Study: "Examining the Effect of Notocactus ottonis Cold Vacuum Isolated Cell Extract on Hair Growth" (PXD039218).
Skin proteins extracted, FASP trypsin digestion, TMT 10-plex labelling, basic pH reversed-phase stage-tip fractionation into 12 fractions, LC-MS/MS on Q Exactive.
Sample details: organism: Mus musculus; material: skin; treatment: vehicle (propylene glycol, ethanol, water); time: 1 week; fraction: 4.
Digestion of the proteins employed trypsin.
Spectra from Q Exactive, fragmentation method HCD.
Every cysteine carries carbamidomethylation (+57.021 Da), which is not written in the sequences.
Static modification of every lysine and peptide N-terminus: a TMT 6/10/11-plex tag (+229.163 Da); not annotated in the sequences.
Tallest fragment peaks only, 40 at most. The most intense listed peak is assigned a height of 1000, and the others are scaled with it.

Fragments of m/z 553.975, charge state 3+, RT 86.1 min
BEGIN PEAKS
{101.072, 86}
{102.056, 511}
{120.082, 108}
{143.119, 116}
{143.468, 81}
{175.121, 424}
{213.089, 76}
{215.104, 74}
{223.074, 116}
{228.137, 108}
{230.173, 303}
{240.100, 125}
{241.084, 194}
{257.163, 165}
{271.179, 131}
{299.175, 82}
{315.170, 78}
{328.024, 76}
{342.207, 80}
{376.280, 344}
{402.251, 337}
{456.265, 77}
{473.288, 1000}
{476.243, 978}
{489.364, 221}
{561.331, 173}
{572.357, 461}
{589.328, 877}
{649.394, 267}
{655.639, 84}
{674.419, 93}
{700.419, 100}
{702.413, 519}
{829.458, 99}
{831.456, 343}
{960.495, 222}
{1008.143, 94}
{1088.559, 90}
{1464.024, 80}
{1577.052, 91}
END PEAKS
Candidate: MDLLEEQVAGAVR (0.99)
Modifications: only the fixed ones; Calculated monoisotopic mass: 1658.8864 Da; Share of listed intensity explained: 75%; Bonds covered: 9 of 12; Source protein: EMILIN-1 (Emilin1, Q99K41); Location: 465-477
Assignments:
mz,ion
101.072,imm. Q
102.056,imm. E
175.121,y1
228.137,int. QV
230.173,whole tag
257.163,y2-17
299.175,int. QVA
342.207,int. DLL
402.251,y4
456.265,y5-17
473.288,y5
476.243,b2
561.331,a3
572.357,y6
589.328,b3
674.419,a4
700.419,y7
702.413,b4
829.458,y8
831.456,b5
960.495,b6
1088.559,b7